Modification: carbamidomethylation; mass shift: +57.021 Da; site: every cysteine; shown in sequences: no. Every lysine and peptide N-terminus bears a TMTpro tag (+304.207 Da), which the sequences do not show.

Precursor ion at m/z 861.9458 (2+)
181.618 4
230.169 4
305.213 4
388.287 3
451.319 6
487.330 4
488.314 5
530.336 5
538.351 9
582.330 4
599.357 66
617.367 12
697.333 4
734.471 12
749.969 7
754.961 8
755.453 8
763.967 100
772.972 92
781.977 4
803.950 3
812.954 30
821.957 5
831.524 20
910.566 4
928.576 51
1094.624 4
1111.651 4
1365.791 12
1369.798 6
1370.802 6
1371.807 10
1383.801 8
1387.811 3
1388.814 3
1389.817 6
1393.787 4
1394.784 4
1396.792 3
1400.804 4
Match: S[+79.9663]RS[+79.9663]PPPVSK (prob. 0.99)
Elemental formula: C57[13C]14H123N15[15N]4O25P2 | Precursor error: +0.4 ppm | Explained intensity: 26% | Bond coverage: 5 of 8 | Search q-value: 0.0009 | Source protein: Serine/arginine-rich splicing factor 2 (SRSF2, Q01130) | Position in protein: 189-197 | Observed mass: 1721.877 Da | Order not fixed by the main ion series: S1-S3, P6-V7
Identified fragments: 928.576 -> y_6, 812.954 -> p-H3PO4 2+, 831.524 -> y_5, 734.471 -> y_4, 538.351 -> y_2, 451.319 -> y_1, 530.336 -> b_2-H3PO4, 910.566 -> y_6-H2O, 305.213 -> whole tag, 697.333 -> b_3-H3PO4

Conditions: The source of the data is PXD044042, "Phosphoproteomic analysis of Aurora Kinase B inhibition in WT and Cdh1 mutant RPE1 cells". The sample originates from Homo sapiens. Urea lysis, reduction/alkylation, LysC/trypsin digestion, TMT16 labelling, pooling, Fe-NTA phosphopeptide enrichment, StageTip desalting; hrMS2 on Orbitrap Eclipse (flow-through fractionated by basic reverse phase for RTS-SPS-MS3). The digesting enzyme was trypsin. Fragmentation was carried out by HCD, with Orbitrap Eclipse as the instrument.